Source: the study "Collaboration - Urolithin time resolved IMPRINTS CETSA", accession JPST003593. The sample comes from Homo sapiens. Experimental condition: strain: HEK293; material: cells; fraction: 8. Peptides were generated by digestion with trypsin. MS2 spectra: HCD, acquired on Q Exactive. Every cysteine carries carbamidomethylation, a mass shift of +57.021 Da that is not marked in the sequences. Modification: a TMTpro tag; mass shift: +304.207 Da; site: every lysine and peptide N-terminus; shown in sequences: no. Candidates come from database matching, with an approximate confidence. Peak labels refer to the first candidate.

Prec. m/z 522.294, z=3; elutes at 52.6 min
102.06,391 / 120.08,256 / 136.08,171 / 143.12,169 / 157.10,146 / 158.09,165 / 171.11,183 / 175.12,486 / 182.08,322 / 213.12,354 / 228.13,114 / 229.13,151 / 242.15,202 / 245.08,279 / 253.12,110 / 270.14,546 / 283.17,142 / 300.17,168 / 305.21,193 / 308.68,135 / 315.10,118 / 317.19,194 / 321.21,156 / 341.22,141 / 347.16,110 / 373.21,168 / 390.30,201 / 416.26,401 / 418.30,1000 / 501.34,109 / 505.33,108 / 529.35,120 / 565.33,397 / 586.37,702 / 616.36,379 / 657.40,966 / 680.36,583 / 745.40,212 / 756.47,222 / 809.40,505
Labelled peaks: E immonium at 102.06, int VA-CO at 143.12, y1-NH3 at 158.09, int VA at 171.11, y1 at 175.12, int VAG at 228.13, y2-NH3 at 229.13, int AGI at 242.15, int DE at 245.08, y3-NH3 at 300.17, cleaved tag at 305.21, y3 at 317.19, int VAGI at 341.22, a1 at 390.30, y4 at 416.26, b1 at 418.30, b2-CH4SO at 501.34, y5 at 529.35, b2 at 565.33, y6 at 586.37, b3-CH4SO at 616.36, y7 at 657.40, b3 at 680.36, b4-CH4SO at 745.40, y8 at 756.47, b4 at 809.40
Candidate sequences: {"LM(+15.99)DEVAGIVAAR": "99%"}
Modified residues: oxidation on M2
Calculated mass: 1563.8615 Da
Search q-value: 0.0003
Species: Homo sapiens